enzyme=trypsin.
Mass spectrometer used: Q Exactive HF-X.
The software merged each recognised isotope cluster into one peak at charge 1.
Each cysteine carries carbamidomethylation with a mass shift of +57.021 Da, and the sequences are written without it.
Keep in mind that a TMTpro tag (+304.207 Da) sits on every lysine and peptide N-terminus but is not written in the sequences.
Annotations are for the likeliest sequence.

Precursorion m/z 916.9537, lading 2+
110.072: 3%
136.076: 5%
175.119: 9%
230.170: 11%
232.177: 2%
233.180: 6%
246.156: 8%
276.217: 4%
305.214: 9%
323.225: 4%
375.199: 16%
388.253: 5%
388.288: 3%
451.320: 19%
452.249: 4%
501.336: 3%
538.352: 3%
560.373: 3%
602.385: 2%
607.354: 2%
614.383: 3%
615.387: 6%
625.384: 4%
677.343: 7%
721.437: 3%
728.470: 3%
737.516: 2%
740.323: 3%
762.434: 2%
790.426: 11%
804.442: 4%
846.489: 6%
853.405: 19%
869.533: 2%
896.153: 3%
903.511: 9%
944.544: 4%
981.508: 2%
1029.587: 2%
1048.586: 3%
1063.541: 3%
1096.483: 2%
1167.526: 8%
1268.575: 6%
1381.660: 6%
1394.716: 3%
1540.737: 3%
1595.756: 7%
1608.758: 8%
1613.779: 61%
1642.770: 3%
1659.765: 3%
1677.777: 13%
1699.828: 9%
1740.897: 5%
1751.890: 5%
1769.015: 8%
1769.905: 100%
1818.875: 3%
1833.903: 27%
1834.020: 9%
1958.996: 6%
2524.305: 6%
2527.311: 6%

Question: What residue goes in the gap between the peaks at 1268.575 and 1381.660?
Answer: The match is leucine or isoleucine (L/I): gap 113.085, residue mass 113.084.

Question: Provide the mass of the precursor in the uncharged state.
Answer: 1831.893 Da, where the mass equals 2 times (m/z − 1.00728).

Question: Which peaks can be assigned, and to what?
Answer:
175.119  y1 +R
246.156  y2 +A
375.199  y3 +E
740.323  y6 +SYD
853.405  y7 +I
1096.483  y9 +QD
1167.526  y10 +A
1268.575  y11 +T
1381.660  y12 +L
452.249  b1 +M[Oxidation]
501.336  b2-CH4SO
602.385  b3-CH4SO
1029.587  b7-CH4SO
1394.716  b10-CH4SO
136.076  Imm-Y
305.214  cleaved tag

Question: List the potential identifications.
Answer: M[Oxidation]LTAQDISYDEAR
Confidence: 99%
Competing matches: none found

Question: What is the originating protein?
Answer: Spectrin beta chain, erythrocytic-like (LOC103067093, A0A9F2WA83), residues 1015 to 1027.